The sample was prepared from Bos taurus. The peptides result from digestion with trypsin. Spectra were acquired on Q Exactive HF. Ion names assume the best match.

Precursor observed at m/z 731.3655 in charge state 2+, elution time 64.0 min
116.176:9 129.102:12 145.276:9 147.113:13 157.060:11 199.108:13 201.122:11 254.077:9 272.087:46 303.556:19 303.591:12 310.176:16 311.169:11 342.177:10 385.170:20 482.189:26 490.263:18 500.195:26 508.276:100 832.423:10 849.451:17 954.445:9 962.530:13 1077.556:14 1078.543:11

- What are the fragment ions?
  147.113: y(1) +K
310.176: y(2) +Y
508.276: y(4) +PT
849.451: y(7) +NNI
962.530: y(8) +I
1077.556: y(9) +D
157.060: b(1) +[Formyl]-Q
272.087: b(2) +D
385.170: b(3) +L
500.195: b(4) +D
954.445: b(8)
129.102: y(1)-18
490.263: y(4)-18
832.423: y(7)-17
254.077: b(2)-18
482.189: b(4)-18
199.108: PT internal
342.177: INN internal

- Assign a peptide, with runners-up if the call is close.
  [Formyl]-QDLDINNIPTYK (90%)

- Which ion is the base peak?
  m/z 508.276 represents y(4), namely the last 4 residues (PTYK), charge 1+.

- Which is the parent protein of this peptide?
  Calbindin (CALB1, P04467), residues 224 to 235.

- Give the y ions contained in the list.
  y1, y2, y4, y7, y8 and y9.